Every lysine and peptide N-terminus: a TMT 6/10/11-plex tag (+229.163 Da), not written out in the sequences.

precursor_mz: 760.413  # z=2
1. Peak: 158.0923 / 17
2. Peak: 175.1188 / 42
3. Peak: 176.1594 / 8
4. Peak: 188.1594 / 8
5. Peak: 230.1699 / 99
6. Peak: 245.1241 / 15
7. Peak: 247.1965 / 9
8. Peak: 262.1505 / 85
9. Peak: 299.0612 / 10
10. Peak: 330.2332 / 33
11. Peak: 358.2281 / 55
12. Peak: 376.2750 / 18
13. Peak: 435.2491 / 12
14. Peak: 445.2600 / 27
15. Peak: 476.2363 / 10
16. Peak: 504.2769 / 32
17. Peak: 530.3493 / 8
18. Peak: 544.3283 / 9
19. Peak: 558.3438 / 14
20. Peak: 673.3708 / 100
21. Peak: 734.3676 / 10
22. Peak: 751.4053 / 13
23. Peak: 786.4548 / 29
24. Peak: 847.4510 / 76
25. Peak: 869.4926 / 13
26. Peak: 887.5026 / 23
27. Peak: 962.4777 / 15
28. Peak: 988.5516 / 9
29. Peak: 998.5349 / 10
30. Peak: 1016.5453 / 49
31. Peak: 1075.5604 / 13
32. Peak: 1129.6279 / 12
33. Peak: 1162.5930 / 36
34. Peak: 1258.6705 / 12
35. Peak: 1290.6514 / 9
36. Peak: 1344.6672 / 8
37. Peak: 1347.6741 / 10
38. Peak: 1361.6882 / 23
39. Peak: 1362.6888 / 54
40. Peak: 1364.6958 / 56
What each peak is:
b4	673.3708
cleaved tag	230.1699
y2	262.1505
y7	847.4510
b1	358.2281
b7	1016.5453
y1	175.1188
y10	1162.5930
a1	330.2332
y4	504.2769
b5	786.4548
b2	445.2600
b6	887.5026
y1-NH3	158.0923
y2-NH3	245.1241
y8	962.4777
b3	558.3438
precursor-H2O(2+)	751.4053
b6-H2O	869.4926
y9	1075.5604
b9	1258.6705
b8	1129.6279
b7-H2O	998.5349
y6	734.3676
a7	988.5516
a3	530.3493
Call: QSLDLTELESR - confident, 99%
Modified residues: only the fixed ones | Chemical formula: C61[13C]4H111N16[15N]O24 | Calculated mass: 1518.8092 Da | Organism: Drosophila melanogaster | Order not shown by the fragments: none

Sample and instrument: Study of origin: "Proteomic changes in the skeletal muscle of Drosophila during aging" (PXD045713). Material from Drosophila melanogaster was analysed. Recorded for this sample: run type: fraction series; strain: w1118; material: thorax (skeletal muscle), male; mixed conditions: age 1 week and 8 weeks; fraction: 7. Peptides were generated by digestion with trypsin. Instrument and fragmentation method: Orbitrap Fusion, HCD.